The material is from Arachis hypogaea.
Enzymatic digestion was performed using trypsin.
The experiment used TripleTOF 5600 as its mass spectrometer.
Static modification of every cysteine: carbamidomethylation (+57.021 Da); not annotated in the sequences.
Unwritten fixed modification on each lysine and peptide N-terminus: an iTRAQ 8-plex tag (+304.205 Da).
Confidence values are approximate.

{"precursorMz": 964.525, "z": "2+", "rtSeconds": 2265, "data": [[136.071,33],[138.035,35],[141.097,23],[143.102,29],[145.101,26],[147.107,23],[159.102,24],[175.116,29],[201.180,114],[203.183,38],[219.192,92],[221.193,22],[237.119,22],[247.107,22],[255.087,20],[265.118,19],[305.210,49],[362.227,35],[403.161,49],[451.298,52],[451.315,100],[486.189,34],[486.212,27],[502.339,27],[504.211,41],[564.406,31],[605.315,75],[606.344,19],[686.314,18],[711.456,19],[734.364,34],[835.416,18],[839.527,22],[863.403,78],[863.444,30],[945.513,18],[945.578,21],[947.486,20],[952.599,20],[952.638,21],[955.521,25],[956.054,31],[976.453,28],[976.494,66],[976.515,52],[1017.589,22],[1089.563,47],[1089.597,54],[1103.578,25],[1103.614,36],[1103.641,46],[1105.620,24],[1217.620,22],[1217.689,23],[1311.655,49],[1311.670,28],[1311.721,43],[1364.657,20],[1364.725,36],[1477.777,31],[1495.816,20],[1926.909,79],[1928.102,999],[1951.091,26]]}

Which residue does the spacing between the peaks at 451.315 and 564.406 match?
The difference is 113.091, which corresponds to leucine or isoleucine (L/I), residue mass 113.084.

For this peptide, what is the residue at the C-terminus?
Lysine [K].

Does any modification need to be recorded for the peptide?
Modifications to report: none.

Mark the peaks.
whole tag (305.21); b1 (362.23); y1 (451.32); y2 (564.41); b3 (605.32); b4 (734.36); y4 (839.53); b5 (863.40); y5 (952.60); parent-NH3++ (956.05); b6 (976.49); b7 (1089.56); b8 (1217.62); b9 (1364.73); b10 (1477.78)

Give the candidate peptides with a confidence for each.
1) GQDEEILQFLK	secure

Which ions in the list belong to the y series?
y1, y2, y4 and y5.

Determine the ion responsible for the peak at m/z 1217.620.
The peak at m/z 1217.620 belongs to b8, i.e. the first 8 residues (GQDEEILQ), charge 1+.

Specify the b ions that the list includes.
b1, b3, b4, b5, b6, b7, b8, b9 and b10.